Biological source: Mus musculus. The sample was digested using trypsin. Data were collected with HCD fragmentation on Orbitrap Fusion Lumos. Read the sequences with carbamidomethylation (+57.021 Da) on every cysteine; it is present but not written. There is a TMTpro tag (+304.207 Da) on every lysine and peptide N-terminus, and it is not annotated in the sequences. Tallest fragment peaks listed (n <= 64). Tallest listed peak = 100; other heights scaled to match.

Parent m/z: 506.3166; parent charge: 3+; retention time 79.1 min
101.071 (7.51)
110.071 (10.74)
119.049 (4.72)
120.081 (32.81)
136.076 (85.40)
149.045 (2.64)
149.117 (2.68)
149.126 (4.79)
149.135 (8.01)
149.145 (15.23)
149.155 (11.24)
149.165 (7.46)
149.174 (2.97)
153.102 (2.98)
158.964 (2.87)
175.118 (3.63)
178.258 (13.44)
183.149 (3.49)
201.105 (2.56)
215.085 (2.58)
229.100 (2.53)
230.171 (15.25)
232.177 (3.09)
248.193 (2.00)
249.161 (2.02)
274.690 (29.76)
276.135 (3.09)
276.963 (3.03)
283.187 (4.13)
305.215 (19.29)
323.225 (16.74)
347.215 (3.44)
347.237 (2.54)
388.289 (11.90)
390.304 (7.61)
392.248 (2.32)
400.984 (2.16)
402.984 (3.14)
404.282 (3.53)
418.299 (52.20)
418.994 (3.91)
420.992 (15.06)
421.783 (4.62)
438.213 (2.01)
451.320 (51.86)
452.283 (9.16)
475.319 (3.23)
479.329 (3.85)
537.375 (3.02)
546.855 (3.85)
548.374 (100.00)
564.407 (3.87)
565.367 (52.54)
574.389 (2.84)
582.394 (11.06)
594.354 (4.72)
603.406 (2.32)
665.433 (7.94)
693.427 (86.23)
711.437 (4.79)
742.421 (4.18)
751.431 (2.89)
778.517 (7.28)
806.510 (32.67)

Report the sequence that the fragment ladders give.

The precursor ion at m/z 506.3166 carries charge 3+, so its neutral mass is 1515.928 Da.

y series, C-terminal residue first, counted from water plus a proton (19.018):
y1 451.320: +432.302 = K(+304.21)
y2 548.374: +97.054 = P
y3 711.437: +163.063 = Y
From the last y ion to the whole peptide (MH+): 805.50 = an open gap

b ions read from the N-terminal end; the starting point is a proton (1.007):
b1 418.299: +417.292 = L/I with the terminal +304.21
b2 565.367: +147.068 = F
b3 693.427: +128.060 = Q
b4 806.510: +113.083 = L/I
Last b -> MH+ - H2O (whole peptide): 692.41 = an open gap

The match is LFQLYPK (calculated mass 1515.931 Da). The steps do not tell L from I, so the letters chosen there are not shown by the ladders.

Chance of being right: 95%
Peak annotations: 451.320 (y1 +K), 548.374 (y2 +P), 274.690 (y2 2+), 711.437 (y3 +Y), 418.299 (b1 +L), 565.367 (b2 +F), 693.427 (b3 +Q), 806.510 (b4 +L), 390.304 (a1), 537.375 (a2), 665.433 (a3), 778.517 (a4), 276.135 (int. FQ), 101.071 (Q immonium), 120.081 (F immonium), 136.076 (Y immonium), 305.215 (whole tag)